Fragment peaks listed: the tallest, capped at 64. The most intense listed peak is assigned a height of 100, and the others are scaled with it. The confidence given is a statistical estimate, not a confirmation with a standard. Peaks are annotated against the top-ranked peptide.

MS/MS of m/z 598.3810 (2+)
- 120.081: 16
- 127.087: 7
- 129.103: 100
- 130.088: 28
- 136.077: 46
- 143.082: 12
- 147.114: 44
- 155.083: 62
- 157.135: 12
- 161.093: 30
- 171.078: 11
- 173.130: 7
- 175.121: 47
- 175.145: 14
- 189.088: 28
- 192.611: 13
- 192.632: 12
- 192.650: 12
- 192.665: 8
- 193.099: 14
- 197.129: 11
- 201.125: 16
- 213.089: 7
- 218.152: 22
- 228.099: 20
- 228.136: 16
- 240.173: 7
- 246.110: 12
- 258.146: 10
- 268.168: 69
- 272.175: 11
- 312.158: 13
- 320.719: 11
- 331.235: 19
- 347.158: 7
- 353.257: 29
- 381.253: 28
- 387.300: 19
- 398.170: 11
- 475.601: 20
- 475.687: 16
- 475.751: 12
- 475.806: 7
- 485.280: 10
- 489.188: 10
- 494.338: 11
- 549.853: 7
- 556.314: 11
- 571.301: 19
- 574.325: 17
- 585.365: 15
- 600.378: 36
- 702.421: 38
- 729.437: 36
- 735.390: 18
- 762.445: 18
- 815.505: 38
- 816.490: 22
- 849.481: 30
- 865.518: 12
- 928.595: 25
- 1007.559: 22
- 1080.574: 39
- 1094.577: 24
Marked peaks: y1 +K (147.11), y2 +A (218.15), y3 +L (331.24), y5 +QD (574.33), y6 +K (702.42), y7 +L (815.51), y8 +L (928.60), y10++ +GL (549.85), b2 +PG (155.08), b3 +L (268.17), b4 +L (381.25), b5 +L (494.34), b8 +KQD (865.52), y1-H2O (129.10), y1-NH3 (130.09), y2-NH3 (201.13), y5-H2O (556.31), a2 (127.09), a3 (240.17), a4 (353.26), LKQD internal (485.28)
Putative peptide: PGLLLKQDLAK, probability 99%
Theoretical neutral mass: 1194.7336 Da
Bonds covered: 9 of 10
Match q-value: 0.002
Protein's organism: Homo sapiens
Measured neutral mass: 1194.747 Da

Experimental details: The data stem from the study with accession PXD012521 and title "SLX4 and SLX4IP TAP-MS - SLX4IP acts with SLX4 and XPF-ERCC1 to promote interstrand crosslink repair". Species of origin: Homo sapiens. Conditions of this sample: strain: HEK293T; material: cells; genotype: stable expression of C-terminal SFB-tagged SLX4IP; treatment: untreated; extract: tandem affinity purification (streptavidin and S-protein beads). Protein digestion was performed with trypsin. Peptides were fragmented with HCD and the spectra were recorded on Q Exactive.